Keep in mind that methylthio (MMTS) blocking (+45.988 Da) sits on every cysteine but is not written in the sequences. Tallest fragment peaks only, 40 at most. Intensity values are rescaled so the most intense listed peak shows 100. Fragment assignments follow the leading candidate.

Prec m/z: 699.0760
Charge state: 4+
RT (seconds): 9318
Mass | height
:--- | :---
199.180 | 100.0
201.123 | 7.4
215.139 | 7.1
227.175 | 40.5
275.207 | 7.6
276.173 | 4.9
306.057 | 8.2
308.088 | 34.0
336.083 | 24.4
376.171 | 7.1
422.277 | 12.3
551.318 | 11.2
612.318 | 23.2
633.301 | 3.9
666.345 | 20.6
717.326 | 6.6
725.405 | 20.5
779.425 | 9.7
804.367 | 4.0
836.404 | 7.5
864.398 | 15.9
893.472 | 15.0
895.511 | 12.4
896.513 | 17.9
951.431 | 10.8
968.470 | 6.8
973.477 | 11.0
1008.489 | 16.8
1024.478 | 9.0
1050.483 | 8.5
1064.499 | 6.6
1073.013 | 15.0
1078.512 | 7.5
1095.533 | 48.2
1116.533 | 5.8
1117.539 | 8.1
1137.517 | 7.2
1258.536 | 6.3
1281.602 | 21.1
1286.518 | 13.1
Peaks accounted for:
| m/z | ion |
|---|---|
| 275.207 | y2 |
| 422.277 | y3 |
| 551.318 | y4 |
| 666.345 | y5 |
| 779.425 | y6 |
| 893.472 | y7 |
| 1008.489 | y8 |
| 1095.533 | y9 |
| 1281.602 | y10 |
| 1024.478 | y17^2+ |
| 1073.013 | y18^2+ |
| 1116.533 | y19^2+ |
| 227.175 | b2 |
| 376.171 | b3 |
| 1078.512 | y9-17 |
| 1064.499 | y18-17^2+ |
| 199.180 | a2 |
| 276.173 | internal-FK |
| 308.088 | internal-CW-28 |
| 336.083 | internal-CW |
Peptide candidates:
1) LLCWSPPHVDNGFWSDNIDEFKK (99%)
Modified residues: only the fixed ones
Chemical formula: C128H181N31O36S2
Error: +0.8 ppm
Share of listed intensity explained: 67%
Bonds covered: 14 of 22
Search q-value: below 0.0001
Organism: Saccharomyces cerevisiae
Precursor neutral mass: 2792.275 Da

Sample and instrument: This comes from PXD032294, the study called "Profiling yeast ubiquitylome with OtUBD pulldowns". Species sampled: Saccharomyces cerevisiae. Recorded for this sample: material: whole cell lysate, affinity pulldown eluate; medium: YPD; time: mid-exponential phase. Digested with trypsin. Data were collected on Q Exactive.